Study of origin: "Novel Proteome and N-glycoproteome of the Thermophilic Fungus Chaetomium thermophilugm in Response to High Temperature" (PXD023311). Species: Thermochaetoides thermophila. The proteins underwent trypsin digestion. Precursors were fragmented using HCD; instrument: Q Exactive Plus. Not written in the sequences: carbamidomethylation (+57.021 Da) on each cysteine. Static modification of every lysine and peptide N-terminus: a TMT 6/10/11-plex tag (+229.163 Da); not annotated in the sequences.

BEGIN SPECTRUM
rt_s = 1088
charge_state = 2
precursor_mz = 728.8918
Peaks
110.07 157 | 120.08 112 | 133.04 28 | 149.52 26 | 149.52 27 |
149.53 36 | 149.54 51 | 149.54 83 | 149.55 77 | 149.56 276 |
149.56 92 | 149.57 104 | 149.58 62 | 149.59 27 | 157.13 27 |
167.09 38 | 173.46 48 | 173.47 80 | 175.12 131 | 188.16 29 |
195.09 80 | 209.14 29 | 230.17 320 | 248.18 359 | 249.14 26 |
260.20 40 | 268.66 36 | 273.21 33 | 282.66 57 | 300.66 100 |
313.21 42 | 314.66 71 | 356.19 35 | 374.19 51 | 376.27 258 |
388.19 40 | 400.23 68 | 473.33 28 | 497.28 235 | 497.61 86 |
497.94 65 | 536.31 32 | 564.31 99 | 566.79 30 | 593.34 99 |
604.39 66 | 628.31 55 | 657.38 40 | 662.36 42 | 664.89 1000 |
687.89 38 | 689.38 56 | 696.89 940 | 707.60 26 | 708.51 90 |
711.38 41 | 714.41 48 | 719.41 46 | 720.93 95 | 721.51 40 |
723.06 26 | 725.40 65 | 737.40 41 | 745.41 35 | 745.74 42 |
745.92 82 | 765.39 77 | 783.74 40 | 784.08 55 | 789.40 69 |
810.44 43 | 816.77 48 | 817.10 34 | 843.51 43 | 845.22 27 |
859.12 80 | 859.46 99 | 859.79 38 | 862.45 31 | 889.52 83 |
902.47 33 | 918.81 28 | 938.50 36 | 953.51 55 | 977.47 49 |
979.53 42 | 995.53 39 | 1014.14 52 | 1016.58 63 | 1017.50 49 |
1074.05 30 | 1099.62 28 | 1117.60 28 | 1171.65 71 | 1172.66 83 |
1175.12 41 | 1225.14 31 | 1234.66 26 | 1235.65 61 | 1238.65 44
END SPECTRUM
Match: M[+15.9949]TM[+15.9949]LDLDK
Assignment confidence: 0.90
Alternative assignments: n/a
Precursor mass error: -1.9 ppm
Intensity explained: 21%
Bond coverage: 4 of 7
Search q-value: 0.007
From protein: Phosducin-like protein (CTHT_0014620, G0S1S3)
Position in protein: 200-207
Residues whose order the peaks leave open: M1-T2, M3-L4, L6-D7
Matched peaks:
376.27 → y1+
604.39 → y3+
719.41 → y4+
979.53 → y6+
1016.58 → y7-CH4SO+
789.40 → b5-CH4SO+
696.89 → p-CH4SO++
230.17 → tag ion